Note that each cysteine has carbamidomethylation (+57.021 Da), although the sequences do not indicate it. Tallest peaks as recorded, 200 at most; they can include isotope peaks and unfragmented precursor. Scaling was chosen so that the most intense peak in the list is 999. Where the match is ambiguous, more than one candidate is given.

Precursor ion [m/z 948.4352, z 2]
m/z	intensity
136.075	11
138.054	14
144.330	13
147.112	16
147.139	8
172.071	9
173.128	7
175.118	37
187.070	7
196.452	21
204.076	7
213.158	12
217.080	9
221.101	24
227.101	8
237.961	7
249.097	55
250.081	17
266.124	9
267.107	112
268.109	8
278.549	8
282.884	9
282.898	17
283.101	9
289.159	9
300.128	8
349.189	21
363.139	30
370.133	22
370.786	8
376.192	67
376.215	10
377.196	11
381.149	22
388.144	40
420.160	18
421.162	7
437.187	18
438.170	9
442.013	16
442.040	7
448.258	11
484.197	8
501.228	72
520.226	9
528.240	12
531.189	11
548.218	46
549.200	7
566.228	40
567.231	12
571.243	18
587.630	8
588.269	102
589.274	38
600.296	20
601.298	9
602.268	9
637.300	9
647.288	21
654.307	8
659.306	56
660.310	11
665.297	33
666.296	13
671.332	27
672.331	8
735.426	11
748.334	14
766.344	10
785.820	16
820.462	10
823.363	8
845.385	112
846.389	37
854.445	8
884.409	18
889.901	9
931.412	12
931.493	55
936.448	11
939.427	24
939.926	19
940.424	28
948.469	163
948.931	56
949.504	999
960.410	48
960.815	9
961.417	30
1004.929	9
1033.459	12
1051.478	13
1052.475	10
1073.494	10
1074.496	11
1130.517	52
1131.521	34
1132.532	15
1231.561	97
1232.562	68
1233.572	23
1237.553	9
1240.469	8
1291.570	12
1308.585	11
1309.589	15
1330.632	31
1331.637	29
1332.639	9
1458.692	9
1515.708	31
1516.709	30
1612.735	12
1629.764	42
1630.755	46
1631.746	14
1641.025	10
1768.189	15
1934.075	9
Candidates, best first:
* EHNGQVTGIDWAPDSNR	very high, 99%
PTMs: none | Theoretical neutral mass: 1894.8558 Da | Explained intensity: 48% | Species: Sparus aurata
Peaks accounted for: y1 (175.118), y2 (289.159), y3 (376.192), y5 (588.269), y6 (659.306), y7 (845.385), y8 (960.410), y9 (1073.494), y10 (1130.517), y11 (1231.561), y12 (1330.632), y13 (1458.692), y14 (1515.708), y15 (1629.764), b2 (267.107), b3 (381.149), b4 (438.170), b5 (566.228), b6 (665.297), b7 (766.344), b8 (823.363), b9 (936.448), b10 (1051.478), b11 (1237.553), b12 (1308.585), y5-NH3 (571.243), y9-H2O²⁺ (528.240), y15-NH3 (1612.735), b2-H2O (249.097), b3-H2O (363.139), b4-H2O (420.160), b5-H2O (548.218), b5-NH3 (549.200), b6-H2O (647.288), b7-H2O (748.334), b10-H2O (1033.459), b12-NH3 (1291.570), a6 (637.300), precursor-H2O²⁺ (939.427), NG internal (172.071), NGQ internal (300.128), HNGQ internal (437.187), b2 isotope (268.109), y3 isotope (377.196), b4-H2O isotope (421.162), b5 isotope (567.231), y5 isotope (589.274), y6 isotope (660.310), b6 isotope (666.296), y7 isotope (846.389), precursor-H2O²⁺ isotope (939.926), precursor-H2O²⁺ 2nd isotope (940.424), y8 isotope (961.417), b10 isotope (1052.475), y9 isotope (1074.496), y10 isotope (1131.521), y10 2nd isotope (1132.532), y11 isotope (1232.562), y11 2nd isotope (1233.572), b12 isotope (1309.589), y12 isotope (1331.637), y12 2nd isotope (1332.639), y14 isotope (1516.709), y15 isotope (1630.755), y15 2nd isotope (1631.746)

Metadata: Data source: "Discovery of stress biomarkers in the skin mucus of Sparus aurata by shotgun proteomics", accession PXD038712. Sample source (organism): Sparus aurata. Skin mucus diluted, solubilised with DTT/EDTA buffer, cleaned up with a 2D clean-up kit, SP3 preparation, trypsin/LysC digestion; nanoLC C18 (50 cm) on Q Exactive, positive DDA top-10 HCD. Recorded for this sample: material: skin mucus; treatment: hypoxia. The proteins were cleaved with trypsin. Acquired on Q Exactive.